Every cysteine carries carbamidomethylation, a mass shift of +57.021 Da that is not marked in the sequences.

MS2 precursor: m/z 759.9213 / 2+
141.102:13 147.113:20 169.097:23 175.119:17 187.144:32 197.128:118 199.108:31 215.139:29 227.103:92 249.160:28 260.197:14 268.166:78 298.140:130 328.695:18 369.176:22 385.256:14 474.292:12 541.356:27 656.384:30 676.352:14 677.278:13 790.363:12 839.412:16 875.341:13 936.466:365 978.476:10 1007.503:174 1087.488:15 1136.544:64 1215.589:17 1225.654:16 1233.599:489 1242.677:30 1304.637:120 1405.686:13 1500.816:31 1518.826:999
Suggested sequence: YISGTILDDRPIR (probable, 90%)
Modifications: none
Formula: C67H111N19O21
Monoisotopic mass: 1517.8202 Da
Precursor mass error: +5.2 ppm
Observed mass: 1517.828 Da
Stretches of unproven order: Y1-I2, S3-D8, P11-I12
Peak assignments: 175.119: y1, 385.256: y3, 541.356: y4, 656.384: y5, 1242.677: y11, 978.476: b9, 1225.654: y11-NH3, 249.160: a2, 1518.826: precursor

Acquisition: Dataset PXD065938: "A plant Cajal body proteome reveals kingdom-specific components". The sample was prepared from Nicotiana benthamiana. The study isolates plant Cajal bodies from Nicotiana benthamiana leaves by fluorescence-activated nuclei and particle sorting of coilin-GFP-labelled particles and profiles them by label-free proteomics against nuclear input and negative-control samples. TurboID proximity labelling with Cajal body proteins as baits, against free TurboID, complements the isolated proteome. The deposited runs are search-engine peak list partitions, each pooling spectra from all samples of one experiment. Experimental condition: material: leaf nuclear fractions and isolated Cajal bodies; extract: fluorescence-activated sorted nuclei and particles, crosslink reversed; method: label-free, Orbitrap Exploris 480, top20 HCD; pooled peak list. Proteolysis: trypsin. Multiply charged fragments may be listed at their singly charged m/z, since the data were charge-deconvoluted.